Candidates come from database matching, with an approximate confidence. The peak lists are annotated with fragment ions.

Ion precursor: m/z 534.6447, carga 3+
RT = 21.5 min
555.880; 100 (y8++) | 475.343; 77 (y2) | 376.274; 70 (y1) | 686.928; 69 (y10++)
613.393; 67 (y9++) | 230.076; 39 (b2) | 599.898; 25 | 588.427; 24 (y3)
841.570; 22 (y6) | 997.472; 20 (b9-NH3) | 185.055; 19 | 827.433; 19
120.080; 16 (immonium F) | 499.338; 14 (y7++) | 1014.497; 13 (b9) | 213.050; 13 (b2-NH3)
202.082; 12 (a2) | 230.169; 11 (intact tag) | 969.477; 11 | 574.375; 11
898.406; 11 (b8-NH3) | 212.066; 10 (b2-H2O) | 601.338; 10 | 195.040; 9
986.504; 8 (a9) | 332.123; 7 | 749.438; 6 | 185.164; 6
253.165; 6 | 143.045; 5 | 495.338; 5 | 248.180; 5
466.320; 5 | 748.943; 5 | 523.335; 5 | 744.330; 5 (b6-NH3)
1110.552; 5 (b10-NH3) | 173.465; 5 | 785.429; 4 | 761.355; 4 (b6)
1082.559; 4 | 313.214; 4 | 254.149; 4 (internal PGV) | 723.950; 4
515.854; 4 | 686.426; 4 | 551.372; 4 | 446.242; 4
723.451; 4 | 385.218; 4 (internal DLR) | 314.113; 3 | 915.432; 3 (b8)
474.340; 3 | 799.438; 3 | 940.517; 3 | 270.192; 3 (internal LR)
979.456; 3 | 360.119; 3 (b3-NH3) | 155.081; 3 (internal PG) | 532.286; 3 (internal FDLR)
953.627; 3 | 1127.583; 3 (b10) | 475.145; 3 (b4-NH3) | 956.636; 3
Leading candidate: DNFDLRPGVIVK(tmt) [very high, 99%]
Molecular formula: C70[13C]4H121N18[15N]O20; Calculated mass: 1600.9140 Da; Matched intensity: 74%; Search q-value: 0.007; Residues whose order the peaks leave open: D1-N2, P7-G8

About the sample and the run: This sample is of Thermochaetoides thermophila origin. Sample conditions: strain: CGMCC 3.17990; material: mycelium; medium: CCM medium; time: 3 days growth; temperature: 30, 50 and 55 °C mixed in one TMT set; fraction: 2. Cleavage enzyme: trypsin. The spectra come from Q Exactive Plus, and fragmentation was by HCD.